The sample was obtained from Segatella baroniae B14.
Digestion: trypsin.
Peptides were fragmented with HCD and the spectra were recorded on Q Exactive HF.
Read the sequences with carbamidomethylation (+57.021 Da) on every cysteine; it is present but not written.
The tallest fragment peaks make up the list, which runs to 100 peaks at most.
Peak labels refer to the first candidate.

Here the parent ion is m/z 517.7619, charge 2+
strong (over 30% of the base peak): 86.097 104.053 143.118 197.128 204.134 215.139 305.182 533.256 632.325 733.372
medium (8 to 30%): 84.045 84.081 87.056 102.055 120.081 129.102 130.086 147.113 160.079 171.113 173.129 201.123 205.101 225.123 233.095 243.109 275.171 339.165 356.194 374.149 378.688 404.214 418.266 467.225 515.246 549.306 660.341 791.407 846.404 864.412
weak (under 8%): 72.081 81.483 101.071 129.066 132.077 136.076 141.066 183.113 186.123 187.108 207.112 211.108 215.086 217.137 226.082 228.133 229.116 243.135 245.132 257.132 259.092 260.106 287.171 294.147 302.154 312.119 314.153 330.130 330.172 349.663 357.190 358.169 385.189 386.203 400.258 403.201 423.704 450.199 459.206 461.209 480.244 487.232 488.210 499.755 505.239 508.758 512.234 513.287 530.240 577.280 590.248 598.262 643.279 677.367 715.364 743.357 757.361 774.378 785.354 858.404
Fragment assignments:
y1: 147.113
y2: 204.134
y3: 275.171
y4: 404.214
y5: 533.256
y6: 632.325
y7: 733.372
y8: 864.412
b2: 171.113
b3: 302.154
b4: 403.201
y1-H2O: 129.102
y1-NH3: 130.086
y2-H2O: 186.123
y2-NH3: 187.108
y4-H2O: 386.203
y5-H2O: 515.246
y7-H2O: 715.364
y8-H2O: 846.404
y8-H2O^2: 423.704
y9-H2O^2: 480.244
b4-H2O: 385.189
a2: 143.118
precursor-H2O^2: 508.758
internal AG-CO: 101.071
internal AG: 129.066
internal TV-CO: 173.129
internal TV-H2O: 183.113
internal TV: 201.123
internal MT-CO: 205.101
internal MT-H2O: 215.086
internal LM-CO: 217.137
internal MT: 233.095
internal LM: 245.132
internal EE: 259.092
internal EEA-H2O: 312.119
internal EEA: 330.130
internal TVEE: 459.206
internal MTVE: 461.209
V immonium: 72.081
E-H2O immonium: 84.045
K-NH3 immonium: 84.081
L/I immonium: 86.097
E immonium: 102.055
M immonium: 104.053
Possible sequences:
- GLMTVEEAGK 0.99
Mods: none; Molecular formula: C43H75N11O16S; Monoisotopic mass: 1033.5114 Da; Error: -2.1 ppm; Explained intensity: 64%; Protein: Peptidyl-prolyl cis-trans isomerase (PBR_0549, D8DZT4); Observed mass: 1033.509 Da
Probable co-eluting peptide: ELNQMITGK [z=2] - b2 243.135, y3 305.182, y4 418.266, y5 549.306, y6 677.367, y7 791.407